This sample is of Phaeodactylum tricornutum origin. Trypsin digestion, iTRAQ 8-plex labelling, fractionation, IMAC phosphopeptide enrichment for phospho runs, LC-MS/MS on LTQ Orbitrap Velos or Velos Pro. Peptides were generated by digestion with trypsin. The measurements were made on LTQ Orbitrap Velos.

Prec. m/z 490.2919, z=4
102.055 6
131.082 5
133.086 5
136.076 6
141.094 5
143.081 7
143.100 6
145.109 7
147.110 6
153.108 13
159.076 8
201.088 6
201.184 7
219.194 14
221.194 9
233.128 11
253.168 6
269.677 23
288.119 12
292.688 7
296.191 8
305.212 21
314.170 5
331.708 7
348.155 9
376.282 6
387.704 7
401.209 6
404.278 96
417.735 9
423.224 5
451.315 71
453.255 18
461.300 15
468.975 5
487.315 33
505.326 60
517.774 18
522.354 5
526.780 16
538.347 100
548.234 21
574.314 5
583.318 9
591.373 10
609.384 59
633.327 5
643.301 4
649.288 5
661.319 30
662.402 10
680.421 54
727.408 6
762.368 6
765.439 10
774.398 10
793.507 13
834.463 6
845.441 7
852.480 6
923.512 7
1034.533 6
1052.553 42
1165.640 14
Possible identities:
- [iTRAQ8plex]-VTPYSAELLAASK[iTRAQ8plex] (confidence 99%)
Theoretical neutral mass: 1957.1346 Da; Backbone bonds with an ion: 11 of 12; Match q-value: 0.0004; Source protein: Protein heat shock protein (HSP70G, B7GCE9); Protein positions: 666-678; Observed mass: 1957.138 Da; Order not shown by the fragments: P3-Y4
Annotation:
102.055  E immonium
131.082  int SA-CO
136.076  Y immonium
143.081  int AA
159.076  int SA
201.088  int AE
269.677  y2 2+
288.119  int SAE
296.191  y3-H2O 2+
305.212  intact tag
314.170  int AEL
331.708  y4-H2O 2+
348.155  int PYS
376.282  a1
404.278  b1
451.315  y1
487.315  b2-H2O
505.326  b2
538.347  y2
548.234  int PYSAE
591.373  y3-H2O
609.384  y3
661.319  int PYSAEL
662.402  y4-H2O
680.421  y4
727.408  y11 2+
765.439  b4
793.507  y5
834.463  b5-H2O
852.480  b5
923.512  b6
1034.533  b7-H2O
1052.553  b7
1165.640  b8